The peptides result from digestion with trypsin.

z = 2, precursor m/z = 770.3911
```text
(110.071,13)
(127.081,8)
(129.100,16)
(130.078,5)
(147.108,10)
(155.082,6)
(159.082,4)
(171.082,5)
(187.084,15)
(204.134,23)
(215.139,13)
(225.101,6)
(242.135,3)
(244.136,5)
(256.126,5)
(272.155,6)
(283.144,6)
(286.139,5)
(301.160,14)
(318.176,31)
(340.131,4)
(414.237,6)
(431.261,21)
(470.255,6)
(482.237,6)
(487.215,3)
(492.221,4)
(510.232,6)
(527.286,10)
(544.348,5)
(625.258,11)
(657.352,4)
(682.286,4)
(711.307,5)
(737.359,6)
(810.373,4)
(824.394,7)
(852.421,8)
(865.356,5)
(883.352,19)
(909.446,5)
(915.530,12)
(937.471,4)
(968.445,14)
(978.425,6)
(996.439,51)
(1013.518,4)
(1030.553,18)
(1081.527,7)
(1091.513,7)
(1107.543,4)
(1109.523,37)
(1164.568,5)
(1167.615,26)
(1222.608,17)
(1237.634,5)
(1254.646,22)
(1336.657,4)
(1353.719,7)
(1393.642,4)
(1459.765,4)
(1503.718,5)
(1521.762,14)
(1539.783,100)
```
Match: GEVSHDGSNLIINGK
Conf.: 99%
Mods: none
Precursor mass error: -0.8 ppm
Explained intensity: 67%
Cleavages seen: 11 of 14
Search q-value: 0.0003
Neutral mass: 1538.768 Da
Stretches of unproven order: G1-E2, S8-N9, G14-K15
Peak annotations: {"204.134": "y2", "318.176": "y3", "431.261": "y4", "544.348": "y5", "915.530": "y9", "1030.553": "y10", "1167.615": "y11", "1254.646": "y12", "1353.719": "y13", "286.139": "b3", "510.232": "b5", "625.258": "b6", "682.286": "b7", "883.352": "b9", "996.439": "b10", "1109.523": "b11", "1222.608": "b12", "1336.657": "b13", "414.237": "y4-NH3", "1013.518": "y10-NH3", "492.221": "b5-H2O", "978.425": "b10-H2O", "1091.513": "b11-H2O", "482.237": "a5", "968.445": "a10", "1081.527": "a11", "1539.783": "prec", "110.071": "H immonium"}